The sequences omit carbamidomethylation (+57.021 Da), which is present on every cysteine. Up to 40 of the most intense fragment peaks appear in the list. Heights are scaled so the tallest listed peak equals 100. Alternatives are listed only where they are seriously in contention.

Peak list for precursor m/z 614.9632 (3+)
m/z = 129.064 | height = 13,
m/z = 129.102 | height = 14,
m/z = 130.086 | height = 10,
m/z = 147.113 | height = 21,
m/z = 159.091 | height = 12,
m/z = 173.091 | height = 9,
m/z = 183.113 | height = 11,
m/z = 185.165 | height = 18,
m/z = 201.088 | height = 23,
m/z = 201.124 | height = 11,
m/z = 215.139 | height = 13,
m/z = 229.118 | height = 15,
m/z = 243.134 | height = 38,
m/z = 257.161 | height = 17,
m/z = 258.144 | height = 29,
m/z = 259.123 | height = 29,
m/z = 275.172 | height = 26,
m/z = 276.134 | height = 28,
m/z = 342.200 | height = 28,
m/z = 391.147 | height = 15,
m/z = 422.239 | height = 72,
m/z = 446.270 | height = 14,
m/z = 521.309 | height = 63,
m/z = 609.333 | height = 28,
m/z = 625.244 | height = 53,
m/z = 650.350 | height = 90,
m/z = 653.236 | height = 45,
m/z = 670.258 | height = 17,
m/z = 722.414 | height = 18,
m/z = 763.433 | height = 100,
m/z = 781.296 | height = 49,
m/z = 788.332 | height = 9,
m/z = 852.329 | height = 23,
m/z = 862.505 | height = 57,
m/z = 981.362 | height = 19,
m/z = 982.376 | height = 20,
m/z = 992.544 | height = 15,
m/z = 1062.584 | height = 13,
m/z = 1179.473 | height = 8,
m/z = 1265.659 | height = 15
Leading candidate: FDM[Oxidation]GWQAEVLEVFQK (prob. 99%)
Formula: C85H123N19O25S | Calculated monoisotopic mass: 1841.8658 Da | Mass error: +1.1 ppm | Share of listed intensity explained: 80% | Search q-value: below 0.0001 | Taxon: Sordaria macrospora | Measured neutral mass: 1841.868 Da
Annotation: {"y1-H2O": 129.10, "y1-NH3": 130.09, "y1": 147.11, "Imm-W": 159.09, "int(AE-CO)": 173.09, "int(AE)": 201.09, "int(EV-CO)": 201.12, "int(LE-CO)": 215.14, "int(EV)": 229.12, "int(LE)": 243.13, "y2-H2O": 257.16, "y2-NH3": 258.14, "y2": 275.17, "int(FQ)": 276.13, "int(EVL)": 342.20, "y3": 422.24, "y4": 521.31, "a5": 625.24, "y5": 650.35, "b5": 653.24, "y6": 763.43, "b6": 781.30, "b7-CH4SO": 788.33, "b7": 852.33, "y7": 862.51, "b8": 981.36, "y9": 1062.58}

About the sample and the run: Sample source (organism): Sordaria macrospora. The sample: strain: R19027 (wild type); genotype: wild type; genome: PRJNA391581; material: mycelium; time: 7 days; medium: BMM liquid medium; method: trypsin digestion, pH 8. The protein sample was treated with trypsin for digestion.